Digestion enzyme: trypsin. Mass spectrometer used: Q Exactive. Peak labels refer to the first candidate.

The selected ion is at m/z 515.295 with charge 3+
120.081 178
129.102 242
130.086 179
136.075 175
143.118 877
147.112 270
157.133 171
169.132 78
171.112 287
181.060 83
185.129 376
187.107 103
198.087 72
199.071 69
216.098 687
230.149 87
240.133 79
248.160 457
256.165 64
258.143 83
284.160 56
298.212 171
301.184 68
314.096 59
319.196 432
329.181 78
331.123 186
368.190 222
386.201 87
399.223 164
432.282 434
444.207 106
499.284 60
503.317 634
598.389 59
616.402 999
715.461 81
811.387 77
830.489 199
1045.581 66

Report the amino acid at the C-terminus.
Lysine [K].

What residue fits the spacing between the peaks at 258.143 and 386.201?
Difference 128.058, in line with glutamine (Q) (residue mass 128.059).

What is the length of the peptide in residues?
Residue count: 15.

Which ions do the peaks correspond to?
147.112 is y1; 248.160 is y2; 319.196 is y3; 432.282 is y4; 503.317 is y5; 616.402 is y6; 715.461 is y7; 830.489 is y8; 1045.581 is y10; 171.112 is b2; 258.143 is b3; 386.201 is b4; 499.284 is b5; 129.102 is y1-H2O; 130.086 is y1-NH3; 301.184 is y3-H2O; 598.389 is y6-H2O; 240.133 is b3-H2O; 368.190 is b4-H2O; 811.387 is b8-H2O; 143.118 is a2; 230.149 is a3; 157.133 is LA-CO internal; 185.129 is LA internal; 198.087 is SQ-H2O internal; 216.098 is SQ internal; 256.165 is ALA internal; 298.212 is LAL internal; 329.181 is LSQ internal; 331.123 is SQD internal; 399.223 is DVLA internal; 444.207 is ISQD internal

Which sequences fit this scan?
GLSQISQDVLALATK [99%]

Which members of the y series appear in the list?
y1, y2, y3, y4, y5, y6, y7, y8 and y10.